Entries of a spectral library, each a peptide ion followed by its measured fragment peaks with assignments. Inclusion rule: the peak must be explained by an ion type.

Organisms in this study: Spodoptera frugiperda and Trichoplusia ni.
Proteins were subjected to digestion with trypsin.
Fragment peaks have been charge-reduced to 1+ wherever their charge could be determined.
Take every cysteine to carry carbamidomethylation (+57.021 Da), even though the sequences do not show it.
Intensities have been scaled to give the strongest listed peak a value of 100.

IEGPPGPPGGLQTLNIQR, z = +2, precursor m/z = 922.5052
(1293.73 100) = y(12)
(1447.80 96) = y(14)
(1544.86 82) = y(15)
(1196.68 37) = y(11)
(1350.75 33) = y(13)
(1601.88 25) = y(16)
(155.08 8) = int GP
(127.09 8) = int GP-CO
(1099.62 7) = y(10)
(1042.60 6) = y(9)
(300.16 6) = b(3)
(872.50 6) = y(7)
(744.44 6) = y(6)
(530.31 5) = y(4)
(309.16 5) = int GPPG
(252.13 5) = int GPP
(1430.78 4) = y(14)-NH3
(303.18 4) = y(2)
(175.12 3) = y(1)
(985.58 3) = y(8)
(1526.84 3) = y(15)-H2O
(551.28 3) = b(6)
(643.39 3) = y(5)
(416.26 2) = y(3)
(1583.87 2) = y(16)-H2O
(533.27 2) = b(6)-H2O
(243.13 2) = b(2)
(397.21 2) = b(4)
(1333.72 1) = y(13)-NH3
(406.21 1) = int PGPPG
(422.24 1) = int PPGGL
(215.14 1) = a(2)
(523.29 1) = a(6)
(369.21 1) = a(4)
(212.10 1) = int PGG
Match confidence: 99%

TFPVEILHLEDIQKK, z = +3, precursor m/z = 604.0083
(1561.90 100) = y(13)
(221.13 43) = a(2)
(1365.77 17) = y(11)
(1464.84 17) = y(12)
(1010.57 12) = y(8)
(873.51 11) = y(7)
(326.17 8) = int PVE
(439.25 7) = int PVEI
(169.13 7) = int PV-CO
(760.42 7) = y(6)
(1123.64 7) = y(9)
(197.13 6) = int PV
(129.10 6) = y(1)-H2O
(249.12 5) = b(2)
(120.08 5) = imm. F
(689.40 5) = int PVEILH
(674.88 4) = y(11)-NH3 2+
(147.11 4) = y(1)
(275.21 4) = y(2)
(552.34 2) = int PVEIL
(516.35 1) = y(4)
(229.12 1) = int VE
(674.39 1) = y(11)-H2O 2+
(243.13 1) = int EI
Match confidence: 99%

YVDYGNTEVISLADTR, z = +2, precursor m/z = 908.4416
(1275.66 100) = y(12)
(276.17 99) = y(2)
(235.14 70) = a(2)
(662.35 62) = y(6)
(136.08 60) = imm. Y
(775.43 57) = y(7)
(874.50 51) = y(8)
(1003.54 49) = y(9)
(378.17 48) = b(3)
(1104.59 47) = y(10)
(1438.72 38) = y(13)
(1553.76 34) = y(14)
(1218.63 33) = y(11)
(263.14 22) = b(2)
(1258.64 19) = y(12)-NH3
(251.10 15) = int DY-CO
(462.23 11) = y(4)
(575.32 11) = y(5)
(1201.61 8) = y(11)-NH3
(175.12 6) = y(1)
(336.12 6) = int DYG
(1536.72 5) = y(14)-NH3
(279.10 5) = int DY
(391.19 4) = y(3)
(216.10 4) = int NT
(436.18 3) = int YGNT
(273.12 3) = int GNT
(221.09 3) = int YG
Match confidence: 99%